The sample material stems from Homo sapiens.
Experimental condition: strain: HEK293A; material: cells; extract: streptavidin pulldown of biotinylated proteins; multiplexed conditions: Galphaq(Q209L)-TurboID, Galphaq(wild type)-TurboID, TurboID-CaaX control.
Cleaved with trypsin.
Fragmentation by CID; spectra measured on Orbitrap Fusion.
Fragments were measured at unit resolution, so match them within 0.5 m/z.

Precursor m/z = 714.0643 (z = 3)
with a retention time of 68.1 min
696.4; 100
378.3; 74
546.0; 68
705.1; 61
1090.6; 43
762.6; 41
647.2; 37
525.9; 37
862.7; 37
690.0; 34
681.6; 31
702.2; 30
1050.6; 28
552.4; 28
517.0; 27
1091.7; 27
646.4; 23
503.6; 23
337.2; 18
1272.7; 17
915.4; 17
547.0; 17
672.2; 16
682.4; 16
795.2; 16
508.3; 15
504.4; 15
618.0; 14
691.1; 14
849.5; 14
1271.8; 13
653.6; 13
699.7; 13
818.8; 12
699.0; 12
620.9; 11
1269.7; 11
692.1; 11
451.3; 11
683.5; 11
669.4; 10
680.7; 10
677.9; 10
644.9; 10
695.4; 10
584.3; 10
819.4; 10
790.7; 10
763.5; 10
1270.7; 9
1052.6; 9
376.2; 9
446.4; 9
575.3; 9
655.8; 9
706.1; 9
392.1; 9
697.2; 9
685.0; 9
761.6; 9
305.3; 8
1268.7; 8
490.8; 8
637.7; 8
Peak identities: y1 (451.3) | y2 (552.4) | y4 (762.6) | y5 (849.5) | y8 (1090.6) | y8^2 (546.0) | y10^2 (790.7) | y11^2 (819.4) | y12^2 (862.7) | y14^3 (647.2) | b8 (1050.6) | b8^2 (525.9) | b11^2 (646.4) | b12^2 (690.0) | b14^2 (795.2) | b8-18^2 (517.0) | y4+i (763.5) | y8+i (1091.7)
Possible identities:
1) NSSQSGGK[TMTpro]PGSSPITK[TMTpro] (high)
Mods: a TMTpro tag on K8 and a TMTpro tag on K16
Calculated mass: 2139.1781 Da
Precursor error: -3.3 ppm
Bonds covered: 9 of 15
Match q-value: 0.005
Protein match: Mediator of RNA polymerase II transcription subunit 1 (MED1, Q15648)
Species: Homo sapiens
Precursor neutral mass: 2139.171 Da